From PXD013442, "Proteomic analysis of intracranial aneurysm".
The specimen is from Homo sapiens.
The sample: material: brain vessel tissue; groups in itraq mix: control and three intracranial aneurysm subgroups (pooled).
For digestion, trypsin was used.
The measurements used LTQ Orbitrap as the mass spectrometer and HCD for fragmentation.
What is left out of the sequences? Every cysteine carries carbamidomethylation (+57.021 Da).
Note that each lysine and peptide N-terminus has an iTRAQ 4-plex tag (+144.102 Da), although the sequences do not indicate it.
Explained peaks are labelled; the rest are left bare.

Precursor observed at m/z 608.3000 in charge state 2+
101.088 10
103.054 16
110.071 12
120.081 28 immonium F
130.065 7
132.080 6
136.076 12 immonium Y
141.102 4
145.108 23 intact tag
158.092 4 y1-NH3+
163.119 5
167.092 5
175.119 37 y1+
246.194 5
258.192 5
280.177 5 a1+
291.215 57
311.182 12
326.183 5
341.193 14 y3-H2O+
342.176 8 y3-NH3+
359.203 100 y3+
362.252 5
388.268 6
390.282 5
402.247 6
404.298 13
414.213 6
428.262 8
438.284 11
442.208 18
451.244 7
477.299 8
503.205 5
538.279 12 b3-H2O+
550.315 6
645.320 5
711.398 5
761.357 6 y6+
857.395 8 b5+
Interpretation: YFTWDPSR
Confidence in the match: 0.90
Formula: C55[13C]3H78N13[15N]O15
Calculated monoisotopic mass: 1214.5842 Da
Precursor mass error: +1.0 ppm
Backbone bonds with an ion: 3 of 7
Protein match: Neutral alpha-glucosidase AB (GANAB, Q14697)
Protein's organism: Homo sapiens
Observed mass: 1214.585 Da